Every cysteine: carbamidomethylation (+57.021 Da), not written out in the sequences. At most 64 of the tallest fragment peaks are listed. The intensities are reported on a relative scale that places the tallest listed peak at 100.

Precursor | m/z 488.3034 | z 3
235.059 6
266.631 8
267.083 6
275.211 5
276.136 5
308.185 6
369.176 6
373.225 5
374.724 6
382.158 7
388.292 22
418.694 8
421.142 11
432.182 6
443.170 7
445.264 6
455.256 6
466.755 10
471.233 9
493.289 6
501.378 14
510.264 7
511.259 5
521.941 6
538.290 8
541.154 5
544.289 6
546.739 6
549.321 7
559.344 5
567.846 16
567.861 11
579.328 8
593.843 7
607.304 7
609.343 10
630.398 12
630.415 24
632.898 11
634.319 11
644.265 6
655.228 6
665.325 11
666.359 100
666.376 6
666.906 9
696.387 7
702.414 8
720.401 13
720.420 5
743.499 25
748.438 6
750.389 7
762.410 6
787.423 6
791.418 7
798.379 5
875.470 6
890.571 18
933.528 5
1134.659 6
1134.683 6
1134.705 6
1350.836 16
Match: LSKPFFIELLKK, high, 99%
Mass error: -5.2 ppm
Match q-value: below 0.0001
Protein match: Crp/Fnr family transcriptional regulator (D1632_11160, A0A3M7LC76)
Species: Chryseobacterium nematophagum
Measured neutral mass: 1461.888 Da
Order not shown by the fragments: L1-K3, P4-F5
Peak annotations:
| m/z | ion |
|---|---|
| 743.50 | y6 |
| 630.42 | y5 |
| 388.29 | y3 |
| 890.57 | y7 |
| 567.85 | y9 2+ |
| 501.38 | y4 |
| 720.40 | b6 |
| 634.32 | internal PFFIE |
| 666.91 | y11-NH3 2+ |
| 1134.68 | y9 |
| 559.34 | y9-NH3 2+ |
| 275.21 | y2 |

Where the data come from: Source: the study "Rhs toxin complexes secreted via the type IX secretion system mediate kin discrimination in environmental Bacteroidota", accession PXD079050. The origin of the sample is Chryseobacterium nematophagum. Sample conditions: material: culture supernatant (secreted proteins); genotype: wild type; time: overnight culture; extract: TCA precipitation. The protein sample was treated with trypsin for digestion. The experiment used timsTOF HT as its mass spectrometer.